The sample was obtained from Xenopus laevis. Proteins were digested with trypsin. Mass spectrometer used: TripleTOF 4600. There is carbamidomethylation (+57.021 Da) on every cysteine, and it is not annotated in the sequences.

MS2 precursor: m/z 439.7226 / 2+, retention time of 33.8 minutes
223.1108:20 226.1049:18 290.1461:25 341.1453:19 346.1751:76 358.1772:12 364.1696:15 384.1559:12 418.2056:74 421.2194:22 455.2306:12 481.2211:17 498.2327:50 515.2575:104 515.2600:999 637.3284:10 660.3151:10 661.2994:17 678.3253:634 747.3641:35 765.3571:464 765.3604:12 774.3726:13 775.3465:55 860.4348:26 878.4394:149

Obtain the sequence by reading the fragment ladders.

The neutral mass of the precursor (m/z 439.7226, 2+) is 877.431 Da.

Starting from water plus a proton (19.018), the y series reads from the C-terminus:
y2 290.1461: +271.1283 = a gap that fits D + R (order open)
y3 418.2056: +128.0595 = Q
y4 515.2575: +97.0519 = P
y5 678.3253: +163.0678 = Y
y6 765.3571: +87.0318 = S
From the last y ion to the whole peptide (MH+): 113.08 = L/I

Together the steps give LSYPQ<gap 271.1283>, with each open stretch written as its mass. L stands for leucine or isoleucine, which have the same mass.

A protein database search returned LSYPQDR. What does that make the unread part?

271.1283 = DR (calculated 271.128)
Peptide mass: 877.429 Da (calculated).

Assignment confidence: 0.99
Fragment annotation: {"y2+": 290.1461, "int(PQD)": 341.1453, "b3-H2O+": 346.1751, "y3+": 418.2056, "y4-NH3+": 498.2327, "y4+": 515.2575, "y5-H2O+": 660.3151, "y5-NH3+": 661.2994, "y5+": 678.3253, "y6+": 765.3571, "prec+": 878.4394}